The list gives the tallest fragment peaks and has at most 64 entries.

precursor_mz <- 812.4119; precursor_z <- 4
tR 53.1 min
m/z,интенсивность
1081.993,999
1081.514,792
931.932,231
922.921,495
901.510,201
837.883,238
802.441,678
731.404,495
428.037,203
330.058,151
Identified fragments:
731.40  y7
802.44  y8 +A
901.51  y9 +V
837.88  b16(2+)
931.93  b18(2+) +ST
922.92  b18-H2O(2+)
Candidates, best first:
#1 AGYTAVISHRSGETEDSTIADIAVATNAGQIK (0.60)
Precursor neutral mass: 3245.618 Da

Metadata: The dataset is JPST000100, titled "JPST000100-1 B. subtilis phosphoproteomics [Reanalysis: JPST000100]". Source organism: Bacillus subtilis. Enzyme used for proteolysis: trypsin. Analysis was carried out on TripleTOF 5600.